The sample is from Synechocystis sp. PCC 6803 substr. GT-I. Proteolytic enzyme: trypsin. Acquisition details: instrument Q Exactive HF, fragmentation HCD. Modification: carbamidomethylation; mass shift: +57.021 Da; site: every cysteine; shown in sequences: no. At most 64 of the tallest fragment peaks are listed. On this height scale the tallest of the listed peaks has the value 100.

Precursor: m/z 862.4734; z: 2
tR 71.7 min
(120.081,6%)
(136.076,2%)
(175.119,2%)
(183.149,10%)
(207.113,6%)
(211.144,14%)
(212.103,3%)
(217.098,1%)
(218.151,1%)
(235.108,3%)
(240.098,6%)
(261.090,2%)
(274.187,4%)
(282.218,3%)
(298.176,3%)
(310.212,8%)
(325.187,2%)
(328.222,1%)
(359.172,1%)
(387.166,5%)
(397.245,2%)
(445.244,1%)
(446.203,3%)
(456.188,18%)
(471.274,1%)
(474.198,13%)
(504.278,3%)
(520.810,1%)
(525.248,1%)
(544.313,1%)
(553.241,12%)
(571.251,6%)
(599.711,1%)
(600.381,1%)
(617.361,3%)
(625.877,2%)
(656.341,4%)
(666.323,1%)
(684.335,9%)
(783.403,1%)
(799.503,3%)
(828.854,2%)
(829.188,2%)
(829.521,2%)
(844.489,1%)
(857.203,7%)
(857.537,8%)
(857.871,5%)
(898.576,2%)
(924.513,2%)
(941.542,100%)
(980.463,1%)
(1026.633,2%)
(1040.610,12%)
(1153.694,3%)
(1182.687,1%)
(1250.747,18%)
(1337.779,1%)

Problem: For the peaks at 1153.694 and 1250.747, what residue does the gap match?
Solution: Difference 97.053, in line with proline (P) (residue mass 97.053).

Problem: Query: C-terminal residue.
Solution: Arginine, R.

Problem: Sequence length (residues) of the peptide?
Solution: It contains 15 residues.

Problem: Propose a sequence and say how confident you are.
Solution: [Gln->pyro-Glu]-QQFSPLVPNIITEVR
Match confidence: confident, 99%
Runners-up: none found

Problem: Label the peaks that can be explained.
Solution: 175.119 (y1), 274.187 (y2), 504.278 (y4), 617.361 (y5), 844.489 (y7), 941.542 (y8), 471.274 (y8(2+)), 1040.610 (y9), 520.810 (y9(2+)), 1153.694 (y10), 1250.747 (y11), 625.877 (y11(2+)), 1337.779 (y12), 240.098 (b2), 387.166 (b3), 474.198 (b4), 571.251 (b5), 684.335 (b6), 783.403 (b7), 924.513 (y8-17), 456.188 (b4-18), 553.241 (b5-18), 666.323 (b6-18), 212.103 (a2), 359.172 (a3), 446.203 (a4), 656.341 (a6), 183.149 (internal-PL-28), 207.113 (internal-FS-28), 211.144 (internal-PL), 217.098 (internal-FS-18), 235.108 (internal-FS), 298.176 (internal-SPL), 310.212 (internal-PLV), 325.187 (internal-PNI), 328.222 (internal-IIT), 397.245 (internal-SPLV), 445.244 (internal-FSPL), 120.081 (Imm-F)

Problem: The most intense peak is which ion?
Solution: The peak at m/z 941.542 is the ion y8, which here means the last 8 residues (PNIITEVR), charge 1+.

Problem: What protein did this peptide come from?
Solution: Slr0670 protein (slr0670, P72937), residues 221 to 235.

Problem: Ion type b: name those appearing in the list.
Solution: b2, b3, b4, b5, b6 and b7.